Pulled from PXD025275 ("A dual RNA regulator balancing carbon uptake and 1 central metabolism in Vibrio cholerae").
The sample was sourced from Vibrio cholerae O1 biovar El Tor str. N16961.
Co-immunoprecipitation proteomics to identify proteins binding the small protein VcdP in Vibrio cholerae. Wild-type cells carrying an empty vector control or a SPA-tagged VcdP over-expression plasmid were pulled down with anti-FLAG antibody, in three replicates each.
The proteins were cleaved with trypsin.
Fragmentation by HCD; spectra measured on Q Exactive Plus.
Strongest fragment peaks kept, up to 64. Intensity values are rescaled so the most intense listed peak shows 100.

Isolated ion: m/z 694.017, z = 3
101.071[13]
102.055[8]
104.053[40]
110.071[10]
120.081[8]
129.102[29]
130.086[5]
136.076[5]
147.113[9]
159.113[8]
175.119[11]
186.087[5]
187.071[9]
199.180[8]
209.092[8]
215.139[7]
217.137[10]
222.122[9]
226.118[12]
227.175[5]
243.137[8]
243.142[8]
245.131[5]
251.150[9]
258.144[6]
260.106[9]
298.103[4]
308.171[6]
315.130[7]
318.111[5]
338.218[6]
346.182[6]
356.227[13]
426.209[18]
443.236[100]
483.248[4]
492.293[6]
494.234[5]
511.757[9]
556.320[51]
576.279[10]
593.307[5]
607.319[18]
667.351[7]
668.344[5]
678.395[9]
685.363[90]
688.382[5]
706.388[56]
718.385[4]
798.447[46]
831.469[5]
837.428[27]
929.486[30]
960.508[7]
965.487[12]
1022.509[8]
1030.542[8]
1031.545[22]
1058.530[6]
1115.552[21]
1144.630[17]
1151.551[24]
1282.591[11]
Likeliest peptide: IHGLADVMQGEMIELPGNR
Probability correct: 0.99
Mods: none
Theoretical neutral mass: 2079.0241 Da
Cleavages seen: 15 of 18
Protein match: ATP synthase subunit alpha (atpA, Q9KNH3)
Protein positions: 41-59
Organism: Vibrio cholerae
Peak identities: [(443.236, "y4"), (685.363, "y6"), (706.388, "b7"), (556.320, "y5"), (798.447, "y7"), (104.053, "Imm-M"), (929.486, "y8"), (837.428, "b8"), (1151.551, "b11"), (1115.552, "y10"), (607.319, "b6"), (426.209, "y4-NH3"), (101.071, "Imm-Q"), (965.487, "b9"), (1282.591, "b12"), (175.119, "y1"), (217.137, "internal MI-CO"), (110.071, "Imm-H"), (576.279, "b11^2"), (251.150, "b2"), (222.122, "y4^2"), (678.395, "a7"), (187.071, "internal AD"), (511.757, "b10^2"), (260.106, "internal MQ"), (1022.509, "b10"), (102.055, "Imm-E"), (667.351, "y6-H2O"), (315.130, "internal QGE"), (308.171, "b3"), (346.182, "y3"), (1058.530, "y9"), (492.293, "b5"), (186.087, "internal QG"), (688.382, "b7-H2O"), (318.111, "internal GEM"), (245.131, "internal MI"), (483.248, "b9^2")]